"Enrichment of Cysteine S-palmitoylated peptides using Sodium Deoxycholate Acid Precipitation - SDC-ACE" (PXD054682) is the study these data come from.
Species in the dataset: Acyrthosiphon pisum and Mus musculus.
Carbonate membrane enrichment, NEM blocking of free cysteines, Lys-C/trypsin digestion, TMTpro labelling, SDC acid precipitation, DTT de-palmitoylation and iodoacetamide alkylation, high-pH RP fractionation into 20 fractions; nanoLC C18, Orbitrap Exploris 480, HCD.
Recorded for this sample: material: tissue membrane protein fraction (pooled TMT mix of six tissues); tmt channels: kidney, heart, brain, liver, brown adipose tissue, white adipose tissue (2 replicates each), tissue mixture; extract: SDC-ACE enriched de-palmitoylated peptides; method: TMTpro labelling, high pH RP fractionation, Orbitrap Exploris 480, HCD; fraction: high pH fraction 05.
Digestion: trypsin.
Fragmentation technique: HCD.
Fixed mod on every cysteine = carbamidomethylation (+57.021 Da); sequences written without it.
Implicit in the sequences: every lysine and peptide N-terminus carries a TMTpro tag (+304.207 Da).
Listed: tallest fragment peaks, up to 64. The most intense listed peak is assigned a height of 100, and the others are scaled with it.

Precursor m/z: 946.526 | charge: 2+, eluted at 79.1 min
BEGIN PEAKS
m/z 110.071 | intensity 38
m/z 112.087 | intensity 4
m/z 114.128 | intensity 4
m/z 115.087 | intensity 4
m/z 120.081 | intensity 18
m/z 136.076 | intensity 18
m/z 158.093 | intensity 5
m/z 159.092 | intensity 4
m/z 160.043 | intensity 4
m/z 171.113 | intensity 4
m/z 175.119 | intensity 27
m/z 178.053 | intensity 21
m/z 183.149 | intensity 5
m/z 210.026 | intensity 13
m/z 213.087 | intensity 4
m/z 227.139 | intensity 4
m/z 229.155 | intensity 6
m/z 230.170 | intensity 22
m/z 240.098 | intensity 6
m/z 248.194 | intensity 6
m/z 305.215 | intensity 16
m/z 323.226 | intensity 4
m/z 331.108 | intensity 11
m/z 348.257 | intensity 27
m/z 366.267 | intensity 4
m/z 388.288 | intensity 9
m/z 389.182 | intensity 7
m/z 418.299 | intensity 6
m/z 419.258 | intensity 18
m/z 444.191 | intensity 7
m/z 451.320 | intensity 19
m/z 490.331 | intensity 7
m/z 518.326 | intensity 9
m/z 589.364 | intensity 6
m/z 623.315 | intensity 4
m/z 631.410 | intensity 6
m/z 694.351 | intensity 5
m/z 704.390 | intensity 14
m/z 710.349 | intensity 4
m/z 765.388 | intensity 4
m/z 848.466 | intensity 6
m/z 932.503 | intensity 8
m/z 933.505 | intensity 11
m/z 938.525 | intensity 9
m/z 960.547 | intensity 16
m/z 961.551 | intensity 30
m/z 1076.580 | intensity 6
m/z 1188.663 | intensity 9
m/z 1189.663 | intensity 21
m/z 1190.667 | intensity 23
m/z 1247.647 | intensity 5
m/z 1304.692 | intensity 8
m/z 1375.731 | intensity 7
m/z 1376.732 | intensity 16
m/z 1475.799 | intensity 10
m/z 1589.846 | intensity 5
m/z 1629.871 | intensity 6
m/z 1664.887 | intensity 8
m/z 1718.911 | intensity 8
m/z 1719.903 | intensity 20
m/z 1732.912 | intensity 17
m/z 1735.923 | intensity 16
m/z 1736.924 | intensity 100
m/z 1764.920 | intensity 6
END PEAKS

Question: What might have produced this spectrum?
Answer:
* NVADIDLSTSVLGQR - 0.99

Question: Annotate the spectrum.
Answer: 175.119 (y1 +R), 960.547 (y9), 1188.663 (y11 +ID), 419.258 (b1 +N), 518.326 (b2 +V), 589.364 (b3 +A), 704.390 (b4 +D), 932.503 (b6 +ID), 158.093 (y1-NH3), 490.331 (a2), 112.087 (imm R-NH3), 305.215 (intact tag)

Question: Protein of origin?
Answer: 2-Hydroxyacid oxidase 1 (Hao1, Q9WU19, Mus musculus), residues 56 to 70.

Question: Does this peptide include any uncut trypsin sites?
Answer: There are none.